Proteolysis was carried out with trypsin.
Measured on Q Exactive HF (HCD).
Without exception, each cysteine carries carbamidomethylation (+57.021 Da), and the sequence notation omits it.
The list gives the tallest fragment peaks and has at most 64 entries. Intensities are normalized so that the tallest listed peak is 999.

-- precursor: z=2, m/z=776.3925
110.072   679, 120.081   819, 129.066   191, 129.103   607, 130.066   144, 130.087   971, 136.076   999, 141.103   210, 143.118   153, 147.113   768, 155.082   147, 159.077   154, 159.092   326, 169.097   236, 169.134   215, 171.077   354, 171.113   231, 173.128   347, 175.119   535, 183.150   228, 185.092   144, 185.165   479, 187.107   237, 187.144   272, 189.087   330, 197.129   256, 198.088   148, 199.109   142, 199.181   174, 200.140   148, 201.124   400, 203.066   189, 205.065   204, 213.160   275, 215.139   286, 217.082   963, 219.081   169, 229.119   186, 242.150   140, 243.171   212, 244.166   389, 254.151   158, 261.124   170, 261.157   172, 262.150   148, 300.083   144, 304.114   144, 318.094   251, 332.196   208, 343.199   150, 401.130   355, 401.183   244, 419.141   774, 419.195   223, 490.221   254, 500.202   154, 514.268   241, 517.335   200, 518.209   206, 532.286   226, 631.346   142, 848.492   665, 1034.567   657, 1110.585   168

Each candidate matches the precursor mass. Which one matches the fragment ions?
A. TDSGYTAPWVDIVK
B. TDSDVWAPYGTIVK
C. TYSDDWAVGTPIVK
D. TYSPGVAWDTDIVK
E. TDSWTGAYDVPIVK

Choice B, TDSDVWAPYGTIVK.

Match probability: 99%
Annotated peaks: 129.103 [y1-H2O]; 130.087 [y1-NH3]; 136.076 [Y immonium]; 147.113 [y1]; 159.092 [W immonium]; 189.087 [a2]; 217.082 [b2]; 300.083 [int DSD-H2O]; 304.114 [b3]; 318.094 [int DSD]; 401.130 [b4-H2O]; 401.183 [int DVW]; 419.141 [b4]; 419.195 [int PYGT]; 500.202 [b5-H2O]; 517.335 [y5]; 518.209 [b5]; 631.346 [int PYGTIV]; 848.492 [y8]; 1034.567 [y9]